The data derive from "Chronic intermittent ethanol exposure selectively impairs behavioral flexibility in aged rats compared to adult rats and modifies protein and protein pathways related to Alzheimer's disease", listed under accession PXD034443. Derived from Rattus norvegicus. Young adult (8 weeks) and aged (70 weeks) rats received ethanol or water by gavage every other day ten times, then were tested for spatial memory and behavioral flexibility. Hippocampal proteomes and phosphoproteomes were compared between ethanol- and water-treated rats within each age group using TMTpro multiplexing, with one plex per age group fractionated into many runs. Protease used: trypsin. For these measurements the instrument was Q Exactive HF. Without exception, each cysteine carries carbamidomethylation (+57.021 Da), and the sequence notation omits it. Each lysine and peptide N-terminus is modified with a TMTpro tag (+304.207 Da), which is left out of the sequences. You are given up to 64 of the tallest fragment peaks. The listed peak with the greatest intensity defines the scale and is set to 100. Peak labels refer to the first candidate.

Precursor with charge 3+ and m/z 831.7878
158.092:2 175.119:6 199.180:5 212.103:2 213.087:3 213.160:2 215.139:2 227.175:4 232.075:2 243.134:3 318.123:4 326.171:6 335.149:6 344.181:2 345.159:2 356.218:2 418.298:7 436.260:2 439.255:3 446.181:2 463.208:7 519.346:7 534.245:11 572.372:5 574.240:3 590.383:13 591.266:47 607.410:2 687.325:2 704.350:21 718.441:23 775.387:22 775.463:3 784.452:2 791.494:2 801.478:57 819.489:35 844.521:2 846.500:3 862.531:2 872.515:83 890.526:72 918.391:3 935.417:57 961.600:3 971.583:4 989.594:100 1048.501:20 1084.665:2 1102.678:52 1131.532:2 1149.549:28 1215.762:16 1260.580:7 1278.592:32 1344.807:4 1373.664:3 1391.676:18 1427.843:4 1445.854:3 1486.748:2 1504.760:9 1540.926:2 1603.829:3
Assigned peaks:
175.119  y1
335.149  y2
463.208  y3
534.245  y4
591.266  y5
704.350  y6
775.387  y7
935.417  y8
1048.501  y9
1149.549  y10
1278.592  y11
1391.676  y12
1504.760  y13
1603.829  y14
418.298  b1
519.346  b2
590.383  b3
718.441  b4
819.489  b5
890.526  b6
989.594  b7
1102.678  b8
1215.762  b9
1344.807  b10
1445.854  b11
158.092  y1-NH3
318.123  y2-NH3
446.181  y3-NH3
574.240  y5-NH3
687.325  y6-NH3
918.391  y8-NH3
1131.532  y10-H2O
1260.580  y11-H2O
1373.664  y12-H2O
1486.748  y13-H2O
572.372  b3-H2O
801.478  b5-H2O
872.515  b6-H2O
971.583  b7-H2O
1084.665  b8-H2O
1427.843  b11-H2O
1540.926  b12-H2O
791.494  a5
862.531  a6
961.600  a7
199.180  LI-CO internal
213.160  VL internal
215.139  TL internal
227.175  LI internal
232.075  CA internal
243.134  IE internal
326.171  IET-H2O internal
344.181  IET internal
345.159  LCA internal
356.218  LIE internal
Best hit: ITAQTAVLIETLCALGAQCR [0.99]
Calculated mass: 2492.3416 Da
Error: +0.0 ppm
Intensity explained: 97%
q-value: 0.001
Protein's organism: Rattus norvegicus
Observed mass: 2492.342 Da
Termini: one end was not made by the enzyme
Order not fixed by the main ion series: none